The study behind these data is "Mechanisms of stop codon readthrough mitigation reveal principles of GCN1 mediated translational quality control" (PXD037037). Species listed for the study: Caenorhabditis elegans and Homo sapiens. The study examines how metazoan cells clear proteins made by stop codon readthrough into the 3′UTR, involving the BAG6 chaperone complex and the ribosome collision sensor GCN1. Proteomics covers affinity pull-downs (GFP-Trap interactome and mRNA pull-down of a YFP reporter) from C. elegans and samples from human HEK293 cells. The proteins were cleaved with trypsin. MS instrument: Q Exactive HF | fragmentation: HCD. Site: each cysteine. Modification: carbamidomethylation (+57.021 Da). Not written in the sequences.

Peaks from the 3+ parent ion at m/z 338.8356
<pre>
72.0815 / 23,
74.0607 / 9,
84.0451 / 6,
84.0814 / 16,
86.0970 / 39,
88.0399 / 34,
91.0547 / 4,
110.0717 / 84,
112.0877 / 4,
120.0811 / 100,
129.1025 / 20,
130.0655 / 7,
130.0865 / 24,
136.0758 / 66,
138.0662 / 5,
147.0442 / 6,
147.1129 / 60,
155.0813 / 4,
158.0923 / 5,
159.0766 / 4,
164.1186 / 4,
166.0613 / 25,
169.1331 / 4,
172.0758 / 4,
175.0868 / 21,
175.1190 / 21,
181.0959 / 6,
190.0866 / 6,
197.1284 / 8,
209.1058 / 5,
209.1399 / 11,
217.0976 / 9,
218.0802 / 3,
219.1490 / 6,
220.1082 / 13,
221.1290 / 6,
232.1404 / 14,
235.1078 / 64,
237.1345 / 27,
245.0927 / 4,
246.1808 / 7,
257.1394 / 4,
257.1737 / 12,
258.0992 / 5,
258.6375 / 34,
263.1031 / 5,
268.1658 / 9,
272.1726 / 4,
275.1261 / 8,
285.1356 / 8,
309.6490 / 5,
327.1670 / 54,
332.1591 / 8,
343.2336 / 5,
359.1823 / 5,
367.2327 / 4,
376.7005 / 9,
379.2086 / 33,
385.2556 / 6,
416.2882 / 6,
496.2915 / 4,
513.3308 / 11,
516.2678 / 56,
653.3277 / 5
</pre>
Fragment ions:
  175.1190 y1
  232.1404 y2
  379.2086 y3
  516.2678 y4
  258.6375 y4^2
  653.3277 y5
  327.1670 y5^2
  376.7005 y6^2
  263.1031 b2
  158.0923 y1-NH3
  245.0927 b2-H2O
  88.0399 a1
  235.1078 a2
  209.1399 VH-CO internal
  237.1345 VH internal
  257.1394 HF-CO internal
  275.1261 HH internal
  285.1356 HF internal
  72.0815 imm(V)
  110.0717 imm(H)
  112.0877 imm(R-NH3)
  120.0811 imm(F)
Top candidate: DFVHHFGR (99%)
Modifications: none; Molecular formula: C47H63N15O11; Share of listed intensity explained: 56%; Bond coverage: 6 of 7; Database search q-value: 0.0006; Protein: Calpain clp-4 (clp-4, Q8IAA9); Residues: 108-115; Taxon: Caenorhabditis elegans; Residues the ladder does not order: D1-F2